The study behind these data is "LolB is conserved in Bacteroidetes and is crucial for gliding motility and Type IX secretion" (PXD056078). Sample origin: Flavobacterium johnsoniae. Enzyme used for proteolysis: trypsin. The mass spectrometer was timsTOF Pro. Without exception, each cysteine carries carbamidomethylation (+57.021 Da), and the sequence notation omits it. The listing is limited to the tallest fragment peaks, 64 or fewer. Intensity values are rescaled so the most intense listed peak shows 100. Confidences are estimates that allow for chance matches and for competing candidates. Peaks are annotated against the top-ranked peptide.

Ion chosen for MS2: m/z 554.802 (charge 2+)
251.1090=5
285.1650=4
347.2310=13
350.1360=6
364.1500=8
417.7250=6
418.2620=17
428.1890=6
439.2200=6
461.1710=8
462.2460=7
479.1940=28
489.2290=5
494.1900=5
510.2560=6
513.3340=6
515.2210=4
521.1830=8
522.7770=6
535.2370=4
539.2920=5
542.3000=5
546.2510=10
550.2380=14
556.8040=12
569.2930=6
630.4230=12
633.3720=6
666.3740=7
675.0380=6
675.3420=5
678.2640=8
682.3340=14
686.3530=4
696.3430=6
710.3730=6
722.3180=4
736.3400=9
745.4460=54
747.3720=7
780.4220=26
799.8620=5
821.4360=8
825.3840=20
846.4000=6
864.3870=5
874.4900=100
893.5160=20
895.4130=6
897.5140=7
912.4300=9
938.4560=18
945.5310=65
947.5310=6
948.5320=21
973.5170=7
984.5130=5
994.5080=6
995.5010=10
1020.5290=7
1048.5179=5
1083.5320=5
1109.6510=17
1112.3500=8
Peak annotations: 347.2310: y3 +SLK | 418.2620: y4 +A | 630.4230: y6 +VI | 745.4460: y7 +D | 874.4900: y8 +E | 945.5310: y9 +A | 364.1500: b3 +YAE | 513.3340: y5-H2O | 461.1710: b4-H2O
Possible sequences:
- YAEDVIASLK (99%)
Modified residues: none
Chemical formula: C50H81N11O17
Monoisotopic mass: 1107.5812 Da
Precursor neutral mass: 1107.589 Da
Order not fixed by the main ion series: V5-I6, S8-K10